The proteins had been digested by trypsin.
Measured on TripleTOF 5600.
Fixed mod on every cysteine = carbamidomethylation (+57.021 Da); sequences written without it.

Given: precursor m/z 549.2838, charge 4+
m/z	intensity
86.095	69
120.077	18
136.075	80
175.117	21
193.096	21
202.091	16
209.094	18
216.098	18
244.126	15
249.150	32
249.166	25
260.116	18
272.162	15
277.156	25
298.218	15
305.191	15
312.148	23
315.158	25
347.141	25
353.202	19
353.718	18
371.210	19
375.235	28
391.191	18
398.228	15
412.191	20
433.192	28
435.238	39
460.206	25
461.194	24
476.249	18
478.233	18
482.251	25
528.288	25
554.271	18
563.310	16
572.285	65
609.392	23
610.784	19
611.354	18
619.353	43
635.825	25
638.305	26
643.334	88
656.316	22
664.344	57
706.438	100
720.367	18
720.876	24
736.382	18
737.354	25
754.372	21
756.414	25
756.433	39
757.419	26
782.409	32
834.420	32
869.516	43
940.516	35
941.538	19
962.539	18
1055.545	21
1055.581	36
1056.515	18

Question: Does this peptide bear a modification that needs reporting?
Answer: No, nothing to report.

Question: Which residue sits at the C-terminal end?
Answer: Arginine, written R.

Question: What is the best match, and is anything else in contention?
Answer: IYNSIYIGSQDALIAHYPR - 99%

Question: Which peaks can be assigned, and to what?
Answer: imm(L/I) at 86.095, imm(Y) at 136.075, y1 at 175.117, b2 at 277.156, b3 at 391.191, y3 at 435.238, b4 at 478.233, y9(2+) at 528.288, y4 at 572.285, y11(2+) at 635.825, y5 at 643.334, y12(2+) at 664.344, y13(2+) at 720.876, b6-NH3 at 737.354, b6 at 754.372, y6 at 756.414, y7 at 869.516, y9 at 1055.581

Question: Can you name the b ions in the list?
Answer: b2, b3, b4 and b6.

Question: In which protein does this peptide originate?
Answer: Splicing factor 3B subunit 1 (SF3B1, O75533), residues 1268 to 1286.

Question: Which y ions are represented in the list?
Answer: y1, y3, y4, y5, y6, y7, y9, y11, y12 and y13.